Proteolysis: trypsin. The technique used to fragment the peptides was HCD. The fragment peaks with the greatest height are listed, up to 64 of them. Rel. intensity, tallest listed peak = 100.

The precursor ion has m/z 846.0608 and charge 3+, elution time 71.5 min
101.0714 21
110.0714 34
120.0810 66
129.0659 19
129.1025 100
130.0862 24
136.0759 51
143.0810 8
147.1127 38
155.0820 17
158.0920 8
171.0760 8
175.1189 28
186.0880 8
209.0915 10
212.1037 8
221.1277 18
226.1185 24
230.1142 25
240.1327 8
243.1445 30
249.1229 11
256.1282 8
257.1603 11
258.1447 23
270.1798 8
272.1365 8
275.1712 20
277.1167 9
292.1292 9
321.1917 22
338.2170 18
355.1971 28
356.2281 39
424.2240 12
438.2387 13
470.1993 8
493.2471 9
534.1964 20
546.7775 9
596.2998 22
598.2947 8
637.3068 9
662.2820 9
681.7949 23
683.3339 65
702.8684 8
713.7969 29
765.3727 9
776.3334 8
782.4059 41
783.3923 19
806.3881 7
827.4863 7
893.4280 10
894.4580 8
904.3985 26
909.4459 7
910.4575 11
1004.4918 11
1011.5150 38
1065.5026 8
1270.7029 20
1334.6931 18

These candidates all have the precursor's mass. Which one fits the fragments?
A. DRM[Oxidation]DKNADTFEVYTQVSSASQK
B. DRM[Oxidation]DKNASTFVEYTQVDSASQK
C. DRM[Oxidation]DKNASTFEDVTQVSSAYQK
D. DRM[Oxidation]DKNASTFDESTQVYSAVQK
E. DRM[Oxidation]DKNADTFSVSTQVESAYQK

C, that is, DRM[Oxidation]DKNASTFEDVTQVSSAYQK. Tally of matched b and y ions: 6 for A, 6 for B, 13 for C, 7 for D and 8 for E.

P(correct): 99%
Ions assigned: imm. Q 101.0714; imm. F 120.0810; y1-18 129.1025; y1-17 130.0862; imm. Y 136.0759; y1 147.1127; NA-28 internal 158.0920; NA internal 186.0880; TQ-18 internal 212.1037; TF-28 internal 221.1277; TQ internal 230.1142; KN internal 243.1445; TF internal 249.1229; y2-18 257.1603; y2-17 258.1447; b2 272.1365; y2 275.1712; FE internal 277.1167; YQ internal 292.1292; y3 438.2387; b4-64 470.1993; b4 534.1964; y10-18^2 546.7775; y5 596.2998; b5-64 598.2947; b5 662.2820; y6 683.3339; b12^2 713.7969; y7-17 765.3727; b6 776.3334; y7 782.4059; y8-17 893.4280; y8 910.4575; y9 1011.5150